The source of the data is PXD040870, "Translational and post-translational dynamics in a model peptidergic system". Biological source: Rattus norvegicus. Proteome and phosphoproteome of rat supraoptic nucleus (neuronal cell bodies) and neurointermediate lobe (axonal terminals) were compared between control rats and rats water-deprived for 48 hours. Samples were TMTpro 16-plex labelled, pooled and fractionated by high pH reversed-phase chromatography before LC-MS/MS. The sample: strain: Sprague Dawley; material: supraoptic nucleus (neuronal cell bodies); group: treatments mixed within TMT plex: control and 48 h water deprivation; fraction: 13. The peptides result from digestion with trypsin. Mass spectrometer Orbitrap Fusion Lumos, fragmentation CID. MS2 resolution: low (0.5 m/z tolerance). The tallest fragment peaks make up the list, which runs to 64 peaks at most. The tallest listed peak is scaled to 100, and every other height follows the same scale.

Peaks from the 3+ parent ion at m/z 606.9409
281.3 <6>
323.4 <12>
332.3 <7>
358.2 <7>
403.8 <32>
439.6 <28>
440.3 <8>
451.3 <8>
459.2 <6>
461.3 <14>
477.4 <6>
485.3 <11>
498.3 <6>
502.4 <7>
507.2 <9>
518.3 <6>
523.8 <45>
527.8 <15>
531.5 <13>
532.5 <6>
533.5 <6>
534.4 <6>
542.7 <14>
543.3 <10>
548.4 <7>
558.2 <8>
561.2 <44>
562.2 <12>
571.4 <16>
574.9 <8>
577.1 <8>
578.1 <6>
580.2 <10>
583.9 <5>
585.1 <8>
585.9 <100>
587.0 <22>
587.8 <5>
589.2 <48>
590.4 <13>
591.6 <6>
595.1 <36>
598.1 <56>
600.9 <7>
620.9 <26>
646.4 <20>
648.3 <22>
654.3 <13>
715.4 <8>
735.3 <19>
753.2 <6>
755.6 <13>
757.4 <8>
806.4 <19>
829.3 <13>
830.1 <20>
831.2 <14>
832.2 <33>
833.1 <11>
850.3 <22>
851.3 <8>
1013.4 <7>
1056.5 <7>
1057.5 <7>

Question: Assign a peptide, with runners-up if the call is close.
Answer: (tmtpro)-GVGQC(cam)YDSSPC(cam)ER
Probability: 0.99

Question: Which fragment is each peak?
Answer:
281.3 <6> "y4^2"
323.4 <12> "?"
332.3 <7> "?"
358.2 <7> "?"
403.8 <32> "b5^2"
439.6 <28> "?"
440.3 <8> "?"
451.3 <8> "?"
459.2 <6> "?"
461.3 <14> "b2"
477.4 <6> "?"
485.3 <11> "b6^2"
498.3 <6> "y8-H2O^2"
502.4 <7> "?"
507.2 <9> "y8^2"
518.3 <6> "b3"
523.8 <45> "?"
527.8 <15> "?"
531.5 <13> "?"
532.5 <6> "?"
533.5 <6> "?"
534.4 <6> "?"
542.7 <14> "b7^2"
543.3 <10> "?"
548.4 <7> "?"
558.2 <8> "?"
561.2 <44> "y4"
562.2 <12> "y4 13C"
571.4 <16> "?"
574.9 <8> "?"
577.1 <8> "?"
578.1 <6> "?"
580.2 <10> "?"
583.9 <5> "?"
585.1 <8> "?"
585.9 <100> "?"
587.0 <22> "?"
587.8 <5> "?"
589.2 <48> "?"
590.4 <13> "?"
591.6 <6> "?"
595.1 <36> "?"
598.1 <56> "?"
600.9 <7> "?"
620.9 <26> "b9-H2O^2"
646.4 <20> "b4"
648.3 <22> "y5"
654.3 <13> "?"
715.4 <8> "?"
735.3 <19> "y6"
753.2 <6> "?"
755.6 <13> "?"
757.4 <8> "?"
806.4 <19> "b5"
829.3 <13> "?"
830.1 <20> "?"
831.2 <14> "?"
832.2 <33> "?"
833.1 <11> "?"
850.3 <22> "y7"
851.3 <8> "y7 13C"
1013.4 <7> "y8"
1056.5 <7> "?"
1057.5 <7> "?"

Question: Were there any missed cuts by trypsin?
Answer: Count: 0.